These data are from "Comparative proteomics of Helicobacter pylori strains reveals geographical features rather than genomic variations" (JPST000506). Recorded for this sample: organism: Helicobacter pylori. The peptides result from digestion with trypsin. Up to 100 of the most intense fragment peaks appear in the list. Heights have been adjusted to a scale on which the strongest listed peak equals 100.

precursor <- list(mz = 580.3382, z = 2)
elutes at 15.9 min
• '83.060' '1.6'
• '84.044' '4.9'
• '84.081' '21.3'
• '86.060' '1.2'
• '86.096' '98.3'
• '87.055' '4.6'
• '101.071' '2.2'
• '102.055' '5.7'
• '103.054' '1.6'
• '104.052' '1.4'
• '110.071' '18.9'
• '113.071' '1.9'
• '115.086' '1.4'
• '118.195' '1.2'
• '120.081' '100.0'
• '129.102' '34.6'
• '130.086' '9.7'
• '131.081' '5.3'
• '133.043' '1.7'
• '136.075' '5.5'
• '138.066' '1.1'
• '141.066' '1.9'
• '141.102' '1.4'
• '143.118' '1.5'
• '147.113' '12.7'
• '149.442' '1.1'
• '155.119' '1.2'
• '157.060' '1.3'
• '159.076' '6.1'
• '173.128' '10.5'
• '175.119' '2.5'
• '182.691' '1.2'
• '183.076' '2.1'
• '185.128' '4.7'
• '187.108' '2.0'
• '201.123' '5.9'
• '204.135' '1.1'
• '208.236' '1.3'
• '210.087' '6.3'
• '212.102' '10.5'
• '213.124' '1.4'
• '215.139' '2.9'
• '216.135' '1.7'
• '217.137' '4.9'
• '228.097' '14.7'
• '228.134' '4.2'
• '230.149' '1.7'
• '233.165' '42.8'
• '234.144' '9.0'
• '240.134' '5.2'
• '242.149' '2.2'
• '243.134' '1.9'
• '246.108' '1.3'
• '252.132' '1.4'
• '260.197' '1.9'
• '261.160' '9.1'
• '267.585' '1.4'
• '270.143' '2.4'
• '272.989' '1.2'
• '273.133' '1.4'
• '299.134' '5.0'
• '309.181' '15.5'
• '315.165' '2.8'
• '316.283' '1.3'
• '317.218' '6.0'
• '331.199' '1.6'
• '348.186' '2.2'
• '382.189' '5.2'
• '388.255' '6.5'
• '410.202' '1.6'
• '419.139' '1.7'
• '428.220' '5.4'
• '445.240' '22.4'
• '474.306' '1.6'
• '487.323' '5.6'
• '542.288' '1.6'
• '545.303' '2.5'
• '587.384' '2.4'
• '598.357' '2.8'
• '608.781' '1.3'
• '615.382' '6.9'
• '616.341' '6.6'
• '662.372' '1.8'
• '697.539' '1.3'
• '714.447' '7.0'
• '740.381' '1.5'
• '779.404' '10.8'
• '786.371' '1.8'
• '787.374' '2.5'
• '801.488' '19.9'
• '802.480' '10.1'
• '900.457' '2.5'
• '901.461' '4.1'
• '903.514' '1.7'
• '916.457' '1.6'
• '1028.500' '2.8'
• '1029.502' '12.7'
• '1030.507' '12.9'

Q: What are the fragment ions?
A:
84.044  Imm-Q-NH3
84.081  Imm-K-NH3
86.096  Imm-L/I
101.071  Imm-Q
129.102  y1-H2O
130.086  y1-NH3
131.081  a2
141.066  b2-H2O
147.113  y1
159.076  b2
228.097  b3-H2O
228.134  VAG internal
242.149  AGL internal
246.108  b3
260.197  y2
315.165  SVQ internal
317.218  y3
388.255  y4
487.323  y5
598.357  y6-NH3
615.382  y6
714.447  y7
801.488  y8

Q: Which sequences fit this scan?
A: ASSLSVQVAGLK
Match confidence: 0.99